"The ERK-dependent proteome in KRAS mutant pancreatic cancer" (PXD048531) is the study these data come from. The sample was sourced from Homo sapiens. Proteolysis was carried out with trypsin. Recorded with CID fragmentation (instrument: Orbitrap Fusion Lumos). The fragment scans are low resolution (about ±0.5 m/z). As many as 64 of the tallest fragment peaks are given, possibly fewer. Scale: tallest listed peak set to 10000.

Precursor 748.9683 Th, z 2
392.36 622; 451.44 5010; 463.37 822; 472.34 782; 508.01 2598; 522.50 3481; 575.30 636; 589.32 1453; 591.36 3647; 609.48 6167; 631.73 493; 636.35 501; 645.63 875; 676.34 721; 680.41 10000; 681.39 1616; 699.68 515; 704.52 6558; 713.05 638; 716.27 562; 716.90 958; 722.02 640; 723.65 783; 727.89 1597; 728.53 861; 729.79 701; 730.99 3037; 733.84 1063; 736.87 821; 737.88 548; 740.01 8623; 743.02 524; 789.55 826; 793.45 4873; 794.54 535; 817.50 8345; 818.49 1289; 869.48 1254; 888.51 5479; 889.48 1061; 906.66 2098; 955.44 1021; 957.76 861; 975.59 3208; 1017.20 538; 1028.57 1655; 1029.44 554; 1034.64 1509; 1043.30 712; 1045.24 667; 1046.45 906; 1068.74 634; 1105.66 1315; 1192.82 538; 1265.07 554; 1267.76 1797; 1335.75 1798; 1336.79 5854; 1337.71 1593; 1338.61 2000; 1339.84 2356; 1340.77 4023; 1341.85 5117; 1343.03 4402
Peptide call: (tmtpro)-SAQLIASAK(tmtpro)
Confidence: very high, 99%
Modified residues: a TMTpro tag on the N-terminus and a TMTpro tag on K9; Precursor mass error: +0.1 ppm; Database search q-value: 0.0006; Source protein: E3 ubiquitin-protein ligase RNF213 (RNF213, Q63HN8); Protein positions: 3387-3395; Species: Homo sapiens; Precursor neutral mass: 1495.922 Da
Fragment annotation:
  392.36 b1
  451.44 y1
  463.37 b2
  522.50 y2
  591.36 b3
  609.48 y3
  680.41 y4
  681.39 y4 13C
  704.52 b4
  740.01 p-H2O^2
  789.55 a5
  793.45 y5
  794.54 y5 13C
  817.50 b5
  818.49 b5 13C
  888.51 b6
  889.48 b6 13C
  906.66 y6
  975.59 b7
  1028.57 b8-H2O
  1029.44 b8-H2O 13C
  1034.64 y7
  1046.45 b8
  1105.66 y8